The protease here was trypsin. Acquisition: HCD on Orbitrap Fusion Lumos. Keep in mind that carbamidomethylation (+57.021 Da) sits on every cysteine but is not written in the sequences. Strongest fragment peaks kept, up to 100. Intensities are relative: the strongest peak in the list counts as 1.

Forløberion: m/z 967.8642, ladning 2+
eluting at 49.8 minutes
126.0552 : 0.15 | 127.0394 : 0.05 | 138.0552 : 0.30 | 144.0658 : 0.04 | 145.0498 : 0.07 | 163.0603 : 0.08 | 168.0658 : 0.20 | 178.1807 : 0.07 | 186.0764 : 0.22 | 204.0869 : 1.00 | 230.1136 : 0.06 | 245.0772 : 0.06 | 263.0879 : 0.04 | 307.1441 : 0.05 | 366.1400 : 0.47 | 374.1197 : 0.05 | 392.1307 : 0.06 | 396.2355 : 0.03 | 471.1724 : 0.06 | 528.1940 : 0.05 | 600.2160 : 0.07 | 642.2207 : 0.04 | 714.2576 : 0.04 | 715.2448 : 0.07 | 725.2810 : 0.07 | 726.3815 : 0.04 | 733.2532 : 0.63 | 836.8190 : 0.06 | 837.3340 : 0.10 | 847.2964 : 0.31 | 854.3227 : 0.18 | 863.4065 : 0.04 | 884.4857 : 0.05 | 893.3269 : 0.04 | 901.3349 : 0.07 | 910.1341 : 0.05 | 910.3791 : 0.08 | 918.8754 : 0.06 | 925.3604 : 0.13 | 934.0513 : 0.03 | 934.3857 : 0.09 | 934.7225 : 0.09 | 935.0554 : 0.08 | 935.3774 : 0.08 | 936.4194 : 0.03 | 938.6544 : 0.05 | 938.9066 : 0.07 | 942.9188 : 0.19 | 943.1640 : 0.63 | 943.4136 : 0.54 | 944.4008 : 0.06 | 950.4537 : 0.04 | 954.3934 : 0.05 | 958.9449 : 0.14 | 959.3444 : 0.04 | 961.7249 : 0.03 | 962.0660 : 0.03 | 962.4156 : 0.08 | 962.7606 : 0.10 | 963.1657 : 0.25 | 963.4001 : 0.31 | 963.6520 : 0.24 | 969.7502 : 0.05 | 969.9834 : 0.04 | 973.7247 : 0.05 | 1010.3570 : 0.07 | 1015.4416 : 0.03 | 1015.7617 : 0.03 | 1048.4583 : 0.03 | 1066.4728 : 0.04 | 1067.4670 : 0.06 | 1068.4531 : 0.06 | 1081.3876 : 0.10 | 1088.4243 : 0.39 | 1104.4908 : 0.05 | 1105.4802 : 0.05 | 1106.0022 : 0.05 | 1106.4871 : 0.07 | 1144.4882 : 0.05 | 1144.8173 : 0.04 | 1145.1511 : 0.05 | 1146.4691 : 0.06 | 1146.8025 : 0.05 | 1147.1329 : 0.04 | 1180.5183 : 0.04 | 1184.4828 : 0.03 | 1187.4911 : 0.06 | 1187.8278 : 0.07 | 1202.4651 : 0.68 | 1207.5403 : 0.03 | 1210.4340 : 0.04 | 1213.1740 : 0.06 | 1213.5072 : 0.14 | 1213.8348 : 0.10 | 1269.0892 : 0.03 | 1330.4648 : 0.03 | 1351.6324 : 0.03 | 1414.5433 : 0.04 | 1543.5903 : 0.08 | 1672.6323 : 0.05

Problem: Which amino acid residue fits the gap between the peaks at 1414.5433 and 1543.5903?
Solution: Gap: 129.0470 | Match: glutamate (E) | Residue mass: 129.0426

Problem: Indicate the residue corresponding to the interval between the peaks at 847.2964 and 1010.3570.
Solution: Gap of 163.0606 observed, consistent with residue mass 163.0633 for tyrosine (Y).

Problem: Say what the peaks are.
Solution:
- y2 +ED, 263.0879
- y3 +E, 392.1307
- y6 +PDE, 733.2532
- y7 +N, 847.2964
- y8 +Y, 1010.3570
- y9 +A, 1081.3876
- y10 +E, 1210.4340
- b6, 725.2810
- b7 +E, 854.3227
- b8 +A, 925.3604
- b9 +Y, 1088.4243
- b10 +N, 1202.4651
- b12 +PD, 1414.5433
- b13 +E, 1543.5903
- b14 +E, 1672.6323
- b14++, 836.8190
- b15++ +E, 901.3349
- y2-H2O, 245.0772
- y3-H2O, 374.1197
- y6-H2O, 715.2448
- b4-H3PO4, 396.2355
- b10-H3PO4, 1104.4908
- p-H3PO4++, 918.8754
- p-NH3++, 959.3444
- internal-PDEE, 471.1724
- internal-PDEEE, 600.2160

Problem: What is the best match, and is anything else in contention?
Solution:
- RAS(ph)VCAEAYNPDEEED 99%